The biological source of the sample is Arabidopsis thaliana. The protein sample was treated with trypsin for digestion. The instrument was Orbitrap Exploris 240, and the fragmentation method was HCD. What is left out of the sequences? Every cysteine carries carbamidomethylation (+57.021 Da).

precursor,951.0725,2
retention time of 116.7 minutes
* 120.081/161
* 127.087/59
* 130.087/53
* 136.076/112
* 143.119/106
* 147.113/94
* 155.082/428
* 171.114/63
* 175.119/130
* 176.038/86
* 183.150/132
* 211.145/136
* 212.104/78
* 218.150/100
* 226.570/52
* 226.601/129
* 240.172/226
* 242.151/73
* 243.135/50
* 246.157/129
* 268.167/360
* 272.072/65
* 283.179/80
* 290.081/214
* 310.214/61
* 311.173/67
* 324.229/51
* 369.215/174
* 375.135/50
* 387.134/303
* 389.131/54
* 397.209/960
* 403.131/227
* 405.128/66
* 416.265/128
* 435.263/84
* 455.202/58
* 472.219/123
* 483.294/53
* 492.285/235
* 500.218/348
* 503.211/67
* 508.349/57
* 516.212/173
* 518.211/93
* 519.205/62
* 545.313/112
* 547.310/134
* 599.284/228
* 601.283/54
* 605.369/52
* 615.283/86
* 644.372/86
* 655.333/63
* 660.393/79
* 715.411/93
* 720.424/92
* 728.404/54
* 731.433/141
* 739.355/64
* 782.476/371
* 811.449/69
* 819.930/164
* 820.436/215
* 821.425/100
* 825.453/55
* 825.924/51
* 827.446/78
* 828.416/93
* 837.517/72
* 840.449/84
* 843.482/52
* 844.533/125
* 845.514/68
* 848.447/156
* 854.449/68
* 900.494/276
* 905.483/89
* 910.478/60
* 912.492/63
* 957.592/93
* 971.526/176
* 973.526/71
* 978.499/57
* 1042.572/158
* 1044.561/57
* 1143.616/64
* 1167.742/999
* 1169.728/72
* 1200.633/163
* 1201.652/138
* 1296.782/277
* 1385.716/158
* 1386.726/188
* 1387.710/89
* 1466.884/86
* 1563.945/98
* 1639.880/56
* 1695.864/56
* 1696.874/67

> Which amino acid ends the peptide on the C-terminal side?
Lysine, written K.

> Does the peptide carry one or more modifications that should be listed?
Yes. To be listed: cyclisation to pyroglutamate on the N-terminus.

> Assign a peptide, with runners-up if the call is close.
[Gln->pyro-Glu]-QILPGLEPLLLALSEIAK
Certainty: high

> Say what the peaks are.
- y(11), 1167.742
- PGLE internal, 397.209
- y(15)^2+, 782.476
- LPG internal, 268.167
- y(12), 1296.782
- b(5), 492.285
- y(7), 731.433
- y(5), 547.310
- y(2), 218.150
- y(15), 1563.945
- y(1), 147.113
- y(9), 957.592
- y(14), 1466.884
- b(4), 435.263
- y(6), 660.393
- a(3), 310.214
- PLLLA internal, 508.349
- y(1)-NH3, 130.087
- b(6), 605.369
- ILP internal, 324.229